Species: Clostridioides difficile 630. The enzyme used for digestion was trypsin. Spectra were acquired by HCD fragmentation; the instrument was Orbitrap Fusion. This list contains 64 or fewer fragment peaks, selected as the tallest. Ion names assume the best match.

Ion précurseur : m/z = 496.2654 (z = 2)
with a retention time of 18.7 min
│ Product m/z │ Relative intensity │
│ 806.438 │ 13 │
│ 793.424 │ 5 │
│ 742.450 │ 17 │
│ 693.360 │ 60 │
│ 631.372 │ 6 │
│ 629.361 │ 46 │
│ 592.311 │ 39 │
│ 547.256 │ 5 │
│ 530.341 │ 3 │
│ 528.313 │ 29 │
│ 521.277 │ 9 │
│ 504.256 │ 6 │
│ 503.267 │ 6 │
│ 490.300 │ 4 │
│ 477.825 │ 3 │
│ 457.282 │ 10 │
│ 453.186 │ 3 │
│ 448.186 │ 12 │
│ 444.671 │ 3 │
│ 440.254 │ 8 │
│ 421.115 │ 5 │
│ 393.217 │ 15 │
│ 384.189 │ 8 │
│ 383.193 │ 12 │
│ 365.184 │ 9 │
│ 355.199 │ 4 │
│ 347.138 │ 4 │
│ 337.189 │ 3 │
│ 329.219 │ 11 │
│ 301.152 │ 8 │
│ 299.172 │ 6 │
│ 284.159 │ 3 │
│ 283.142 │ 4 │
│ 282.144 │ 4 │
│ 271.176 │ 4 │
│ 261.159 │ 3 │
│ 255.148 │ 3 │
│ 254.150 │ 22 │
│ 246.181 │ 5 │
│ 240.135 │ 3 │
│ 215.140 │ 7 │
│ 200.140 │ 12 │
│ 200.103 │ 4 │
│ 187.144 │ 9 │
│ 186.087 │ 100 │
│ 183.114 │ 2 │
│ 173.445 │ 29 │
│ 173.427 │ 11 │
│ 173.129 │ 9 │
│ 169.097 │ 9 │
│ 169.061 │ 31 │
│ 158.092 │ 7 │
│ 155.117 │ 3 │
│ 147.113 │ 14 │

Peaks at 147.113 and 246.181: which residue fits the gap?
Measured gap 99.068 versus residue mass 99.068: a match to valine (V).

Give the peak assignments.
y_1 147.11
y_2 246.18
y_3 393.22
y_4 521.28
y_5 592.31
y_6 693.36
y_7 806.44
b_2 186.09
b_3 299.17
y_3-CH4SO 329.22
y_4-H2O 503.27
y_5-CH4SO 528.31
y_6-CH4SO 629.36
y_7-CH4SO 742.45
b_2-NH3 169.06
b_3-NH3 282.14
b_4-NH3 383.19
a_2 158.09
a_3 271.18
internal IT-CO 187.14
internal AQ 200.10
internal IT 215.14
internal TAQ-H2O 283.14
internal TAQ 301.15
internal AQM[Oxidation] 347.14
internal TAQM[Oxidation] 448.19

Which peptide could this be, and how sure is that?
ANITAQM[Oxidation]VK
Confidence in the match: very high, 99%
Alternatives: none found

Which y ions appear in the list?
y1, y2, y3, y4, y5, y6 and y7.

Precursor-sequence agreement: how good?
Compared with the calculated m/z (496.2657), the error amounts to -0.6 ppm.

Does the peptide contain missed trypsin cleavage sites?
Missed sites: 0.